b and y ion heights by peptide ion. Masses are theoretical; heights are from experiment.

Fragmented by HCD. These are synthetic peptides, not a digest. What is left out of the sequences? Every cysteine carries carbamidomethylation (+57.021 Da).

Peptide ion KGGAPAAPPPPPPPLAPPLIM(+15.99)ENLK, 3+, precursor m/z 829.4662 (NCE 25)
m/z:147.113 intensity:3 ion:y1
m/z:186.124 intensity:2 ion:b2
m/z:314.182 intensity:4 ion:b4
m/z:325.685 intensity:45 ion:b8²⁺
m/z:374.211 intensity:76 ion:b9²⁺
m/z:411.235 intensity:3 ion:b5
m/z:422.737 intensity:100 ion:b10²⁺
m/z:471.264 intensity:98 ion:b11²⁺
m/z:482.272 intensity:3 ion:b6
m/z:487.273 intensity:3 ion:y8²⁺
m/z:519.790 intensity:49 ion:b12²⁺
m/z:535.799 intensity:78 ion:y9²⁺
m/z:553.309 intensity:54 ion:b7
m/z:568.317 intensity:30 ion:b13²⁺
m/z:571.318 intensity:5 ion:y10²⁺
m/z:616.843 intensity:8 ion:b14²⁺
m/z:650.362 intensity:10 ion:b8
m/z:673.385 intensity:20 ion:b15²⁺
m/z:676.386 intensity:5 ion:y12²⁺
m/z:708.904 intensity:25 ion:b16²⁺
m/z:724.913 intensity:28 ion:y13²⁺
m/z:747.415 intensity:13 ion:b9
m/z:763.402 intensity:3 ion:y6
m/z:773.439 intensity:52 ion:y14²⁺
m/z:821.965 intensity:33 ion:y15²⁺
m/z:844.468 intensity:26 ion:b10
m/z:870.492 intensity:25 ion:y16²⁺
m/z:919.018 intensity:7 ion:y17²⁺
m/z:941.520 intensity:27 ion:b11
m/z:967.545 intensity:21 ion:y18²⁺
m/z:973.539 intensity:10 ion:y8
m/z:1038.573 intensity:12 ion:b12
m/z:1038.582 intensity:12 ion:y20²⁺
m/z:1070.591 intensity:60 ion:y9
m/z:1135.626 intensity:2 ion:b13
m/z:1141.629 intensity:9 ion:y10
m/z:1254.713 intensity:4 ion:y11
m/z:1345.763 intensity:3 ion:b15
m/z:1351.765 intensity:23 ion:y12
m/z:1416.800 intensity:15 ion:b16
m/z:1448.818 intensity:31 ion:y13
m/z:1545.871 intensity:14 ion:y14
m/z:1642.924 intensity:3 ion:y15

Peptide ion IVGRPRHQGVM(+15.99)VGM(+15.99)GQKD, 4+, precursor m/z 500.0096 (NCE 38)
m/z:134.045 intensity:9 ion:y1
m/z:213.160 intensity:4 ion:b2
m/z:262.140 intensity:27 ion:y2
m/z:297.631 intensity:1 ion:y5²⁺
m/z:315.523 intensity:1 ion:b8³⁺
m/z:326.142 intensity:4 ion:y6²⁺
m/z:334.530 intensity:13 ion:b9³⁺
m/z:340.222 intensity:1 ion:b6²⁺
m/z:367.553 intensity:10 ion:b10³⁺
m/z:375.676 intensity:1 ion:y7²⁺
m/z:390.198 intensity:2 ion:y3
m/z:408.751 intensity:4 ion:b7²⁺
m/z:416.565 intensity:20 ion:b11³⁺
m/z:426.282 intensity:3 ion:b4
m/z:447.220 intensity:16 ion:y4
m/z:472.780 intensity:4 ion:b8²⁺
m/z:501.291 intensity:58 ion:b9²⁺
m/z:550.825 intensity:100 ion:b10²⁺
m/z:594.255 intensity:12 ion:y5
m/z:624.343 intensity:55 ion:b11²⁺
m/z:651.277 intensity:15 ion:y6
m/z:673.877 intensity:1 ion:b12²⁺
m/z:679.436 intensity:2 ion:b6
m/z:702.388 intensity:10 ion:b13²⁺
m/z:750.345 intensity:4 ion:y7

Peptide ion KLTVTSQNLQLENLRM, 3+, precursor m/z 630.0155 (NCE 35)
m/z:150.058 intensity:29 ion:y1
m/z:242.186 intensity:20 ion:b2
m/z:267.147 intensity:1 ion:y4²⁺
m/z:272.179 intensity:1 ion:b5²⁺
m/z:306.159 intensity:20 ion:y2
m/z:331.668 intensity:1 ion:y5²⁺
m/z:343.234 intensity:14 ion:b3
m/z:379.724 intensity:3 ion:b7²⁺
m/z:388.210 intensity:4 ion:y6²⁺
m/z:419.243 intensity:16 ion:y3
m/z:436.745 intensity:19 ion:b8²⁺
m/z:442.302 intensity:28 ion:b4
m/z:452.239 intensity:2 ion:y7²⁺
m/z:493.287 intensity:13 ion:b9²⁺
m/z:533.286 intensity:50 ion:y4
m/z:543.350 intensity:18 ion:b5
m/z:557.317 intensity:1 ion:b10²⁺
m/z:662.329 intensity:75 ion:y5
m/z:758.441 intensity:26 ion:b7
m/z:775.413 intensity:100 ion:y6
m/z:872.484 intensity:45 ion:b8
m/z:903.472 intensity:59 ion:y7
m/z:985.568 intensity:11 ion:b9
m/z:1016.556 intensity:10 ion:y8
m/z:1113.626 intensity:5 ion:b10
m/z:1130.599 intensity:6 ion:y9

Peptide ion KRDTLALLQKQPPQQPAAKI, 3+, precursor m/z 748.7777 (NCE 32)
m/z:132.102 intensity:1 ion:y1
m/z:260.197 intensity:18 ion:y2
m/z:285.203 intensity:3 ion:b2
m/z:331.234 intensity:4 ion:y3
m/z:343.203 intensity:2 ion:b6²⁺
m/z:399.745 intensity:19 ion:b7²⁺
m/z:402.271 intensity:2 ion:y4
m/z:426.751 intensity:3 ion:y8²⁺
m/z:456.287 intensity:11 ion:b8²⁺
m/z:475.277 intensity:18 ion:y9²⁺
m/z:499.324 intensity:26 ion:y5
m/z:520.317 intensity:8 ion:b9²⁺
m/z:584.364 intensity:18 ion:b10²⁺
m/z:603.354 intensity:3 ion:y11²⁺
m/z:614.362 intensity:4 ion:b5
m/z:627.382 intensity:2 ion:y6
m/z:648.393 intensity:77 ion:b11²⁺
m/z:667.383 intensity:2 ion:y12²⁺
m/z:685.399 intensity:13 ion:b6
m/z:696.920 intensity:12 ion:b12²⁺
m/z:745.446 intensity:3 ion:b13²⁺
m/z:755.441 intensity:2 ion:y7
m/z:798.483 intensity:27 ion:b7
m/z:809.475 intensity:12 ion:b14²⁺
m/z:852.494 intensity:17 ion:y8
m/z:873.505 intensity:24 ion:b15²⁺
m/z:911.567 intensity:29 ion:b8
m/z:949.547 intensity:100 ion:y9
m/z:957.550 intensity:7 ion:b17²⁺
m/z:993.068 intensity:7 ion:b18²⁺
m/z:1039.626 intensity:26 ion:b9
m/z:1077.605 intensity:4 ion:y10
m/z:1167.721 intensity:12 ion:b10
m/z:1205.700 intensity:4 ion:y11
m/z:1295.779 intensity:10 ion:b11

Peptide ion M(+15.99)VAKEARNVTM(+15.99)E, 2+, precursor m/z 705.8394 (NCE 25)
m/z:247.111 intensity:67 ion:b2
m/z:295.096 intensity:43 ion:y2
m/z:318.148 intensity:68 ion:b3
m/z:396.144 intensity:50 ion:y3
m/z:446.243 intensity:10 ion:b4
m/z:458.737 intensity:4 ion:b8²⁺
m/z:495.212 intensity:4 ion:y4
m/z:508.271 intensity:19 ion:b9²⁺
m/z:547.269 intensity:12 ion:y9²⁺
m/z:558.795 intensity:40 ion:b10²⁺
m/z:575.286 intensity:22 ion:b5
m/z:582.788 intensity:82 ion:y10²⁺
m/z:632.313 intensity:100 ion:b11²⁺
m/z:632.322 intensity:100 ion:y11²⁺
m/z:646.323 intensity:9 ion:b6
m/z:765.356 intensity:15 ion:y6
m/z:802.424 intensity:8 ion:b7
m/z:836.393 intensity:43 ion:y7
m/z:916.467 intensity:4 ion:b8
m/z:965.436 intensity:69 ion:y8
m/z:1015.535 intensity:35 ion:b9
m/z:1093.531 intensity:46 ion:y9
m/z:1116.583 intensity:15 ion:b10
m/z:1164.568 intensity:57 ion:y10
m/z:1263.618 intensity:4 ion:b11
m/z:1263.636 intensity:4 ion:y11

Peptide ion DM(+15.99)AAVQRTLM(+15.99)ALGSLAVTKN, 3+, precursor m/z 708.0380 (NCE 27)
m/z:133.061 intensity:23 ion:y1
m/z:261.156 intensity:14 ion:y2
m/z:263.070 intensity:48 ion:b2
m/z:334.107 intensity:36 ion:b3
m/z:362.203 intensity:18 ion:y3
m/z:394.690 intensity:3 ion:b7²⁺
m/z:405.144 intensity:35 ion:b4
m/z:445.213 intensity:5 ion:b8²⁺
m/z:461.272 intensity:13 ion:y4
m/z:501.755 intensity:5 ion:b9²⁺
m/z:504.212 intensity:9 ion:b5
m/z:532.309 intensity:18 ion:y5
m/z:560.805 intensity:4 ion:y11²⁺
m/z:575.273 intensity:41 ion:b10²⁺
m/z:610.792 intensity:79 ion:b11²⁺
m/z:645.393 intensity:7 ion:y6
m/z:667.334 intensity:21 ion:b12²⁺
m/z:695.844 intensity:15 ion:b13²⁺
m/z:732.425 intensity:15 ion:y7
m/z:739.361 intensity:10 ion:b14²⁺
m/z:745.922 intensity:13 ion:y14²⁺
m/z:789.446 intensity:71 ion:y8
m/z:809.951 intensity:39 ion:y15²⁺
m/z:831.421 intensity:13 ion:b16²⁺
m/z:859.485 intensity:50 ion:y16²⁺
m/z:895.004 intensity:42 ion:y17²⁺
m/z:902.531 intensity:13 ion:y9
m/z:930.522 intensity:100 ion:y18²⁺
m/z:973.568 intensity:12 ion:y10
m/z:1002.504 intensity:10 ion:b9
m/z:1120.603 intensity:8 ion:y11
m/z:1220.576 intensity:5 ion:b11

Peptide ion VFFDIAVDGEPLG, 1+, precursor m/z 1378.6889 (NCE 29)
m/z:189.123 intensity:4 ion:y2
m/z:247.144 intensity:21 ion:b2
m/z:286.176 intensity:58 ion:y3
m/z:394.213 intensity:7 ion:b3
m/z:509.239 intensity:66 ion:b4
m/z:622.324 intensity:33 ion:b5
m/z:686.336 intensity:8 ion:y7
m/z:693.361 intensity:100 ion:b6
m/z:757.373 intensity:4 ion:y8
m/z:792.429 intensity:32 ion:b7
m/z:907.456 intensity:11 ion:b8
m/z:964.477 intensity:13 ion:b9
m/z:1093.520 intensity:17 ion:b10

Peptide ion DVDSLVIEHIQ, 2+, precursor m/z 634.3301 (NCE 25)
m/z:147.076 intensity:13 ion:y1
m/z:215.103 intensity:65 ion:b2
m/z:260.160 intensity:6 ion:y2
m/z:330.130 intensity:33 ion:b3
m/z:397.219 intensity:22 ion:y3
m/z:417.162 intensity:34 ion:b4
m/z:504.753 intensity:10 ion:b9²⁺
m/z:526.262 intensity:24 ion:y4
m/z:530.246 intensity:40 ion:b5
m/z:629.314 intensity:34 ion:b6
m/z:639.346 intensity:73 ion:y5
m/z:738.414 intensity:100 ion:y6
m/z:742.398 intensity:7 ion:b7
m/z:851.499 intensity:26 ion:y7
m/z:871.441 intensity:3 ion:b8
m/z:938.531 intensity:31 ion:y8
m/z:1008.500 intensity:21 ion:b9
m/z:1053.557 intensity:86 ion:y9
m/z:1121.584 intensity:24 ion:b10

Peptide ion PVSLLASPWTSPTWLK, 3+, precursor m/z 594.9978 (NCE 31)
m/z:147.113 intensity:38 ion:y1
m/z:197.128 intensity:52 ion:b2
m/z:260.197 intensity:49 ion:y2
m/z:284.160 intensity:26 ion:b3
m/z:322.692 intensity:7 ion:y5²⁺
m/z:397.245 intensity:62 ion:b4
m/z:446.276 intensity:31 ion:y3
m/z:510.329 intensity:65 ion:b5
m/z:547.324 intensity:11 ion:y4
m/z:558.298 intensity:61 ion:y9²⁺
m/z:581.366 intensity:56 ion:b6
m/z:644.377 intensity:53 ion:y5
m/z:668.398 intensity:64 ion:b7
m/z:731.409 intensity:70 ion:y6
m/z:765.451 intensity:21 ion:b8
m/z:832.456 intensity:100 ion:y7
m/z:951.530 intensity:13 ion:b9
m/z:1018.536 intensity:36 ion:y8
m/z:1115.588 intensity:21 ion:y9

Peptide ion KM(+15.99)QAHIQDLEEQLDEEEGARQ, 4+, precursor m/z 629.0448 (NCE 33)
m/z:147.076 intensity:100 ion:y1
m/z:276.138 intensity:2 ion:b2
m/z:303.178 intensity:14 ion:y2
m/z:306.650 intensity:2 ion:b5²⁺
m/z:374.215 intensity:10 ion:y3
m/z:404.196 intensity:3 ion:b3
m/z:404.201 intensity:3 ion:b10³⁺
m/z:427.221 intensity:5 ion:b7²⁺
m/z:431.236 intensity:69 ion:y4
m/z:447.215 intensity:2 ion:b11³⁺
m/z:475.233 intensity:3 ion:b4
m/z:484.735 intensity:30 ion:b8²⁺
m/z:541.277 intensity:31 ion:b9²⁺
m/z:560.279 intensity:58 ion:y5
m/z:605.798 intensity:61 ion:b10²⁺
m/z:612.292 intensity:9 ion:b5
m/z:670.319 intensity:47 ion:b11²⁺
m/z:689.321 intensity:33 ion:y6
m/z:734.348 intensity:38 ion:b12²⁺
m/z:773.355 intensity:5 ion:y13²⁺
m/z:790.891 intensity:7 ion:b13²⁺
m/z:818.364 intensity:21 ion:y7
m/z:848.404 intensity:8 ion:b14²⁺
m/z:853.435 intensity:4 ion:b7
m/z:912.925 intensity:2 ion:b15²⁺
m/z:933.391 intensity:24 ion:y8
m/z:968.462 intensity:4 ion:b8
m/z:1046.475 intensity:6 ion:y9
m/z:1070.479 intensity:3 ion:b18²⁺
m/z:1081.546 intensity:3 ion:b9

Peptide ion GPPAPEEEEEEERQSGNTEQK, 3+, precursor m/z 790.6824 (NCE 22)
m/z:147.113 intensity:1 ion:y1
m/z:155.081 intensity:28 ion:b2
m/z:252.134 intensity:10 ion:b3
m/z:253.134 intensity:1 ion:y4²⁺
m/z:275.171 intensity:1 ion:y2
m/z:323.171 intensity:31 ion:b4
m/z:588.784 intensity:1 ion:y10²⁺
m/z:678.309 intensity:1 ion:b7
m/z:717.826 intensity:1 ion:y12²⁺
m/z:782.348 intensity:5 ion:y13²⁺
m/z:846.869 intensity:1 ion:y14²⁺
m/z:911.390 intensity:2 ion:y15²⁺
m/z:975.912 intensity:1 ion:y16²⁺
m/z:1024.438 intensity:80 ion:y17²⁺
m/z:1048.438 intensity:1 ion:b19²⁺
m/z:1059.957 intensity:13 ion:y18²⁺
m/z:1108.483 intensity:100 ion:y19²⁺

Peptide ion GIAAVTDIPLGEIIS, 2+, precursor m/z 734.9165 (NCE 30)
m/z:106.050 intensity:4 ion:y1
m/z:171.113 intensity:34 ion:b2
m/z:219.134 intensity:93 ion:y2
m/z:242.150 intensity:70 ion:b3
m/z:313.187 intensity:78 ion:b4
m/z:332.218 intensity:7 ion:y3
m/z:412.255 intensity:55 ion:b5
m/z:461.261 intensity:2 ion:y4
m/z:513.303 intensity:12 ion:b6
m/z:628.330 intensity:47 ion:b7
m/z:728.419 intensity:100 ion:y7
m/z:741.414 intensity:85 ion:b8
m/z:838.467 intensity:9 ion:b9
m/z:841.503 intensity:8 ion:y8
m/z:951.551 intensity:5 ion:b10
m/z:1008.572 intensity:7 ion:b11
m/z:1137.615 intensity:65 ion:b12
m/z:1250.699 intensity:23 ion:b13

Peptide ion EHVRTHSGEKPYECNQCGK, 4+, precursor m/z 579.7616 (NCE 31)
m/z:147.113 intensity:14 ion:y1
m/z:204.134 intensity:16 ion:y2
m/z:267.109 intensity:37 ion:b2
m/z:380.696 intensity:16 ion:b6²⁺
m/z:565.240 intensity:25 ion:y14³⁺
m/z:578.232 intensity:32 ion:y9²⁺
m/z:608.941 intensity:25 ion:b15³⁺
m/z:650.956 intensity:19 ion:y16³⁺
m/z:651.627 intensity:37 ion:b16³⁺
m/z:683.979 intensity:100 ion:y17³⁺
m/z:735.311 intensity:26 ion:y12²⁺
m/z:766.297 intensity:36 ion:y6
m/z:778.827 intensity:41 ion:y13²⁺
m/z:895.340 intensity:21 ion:y7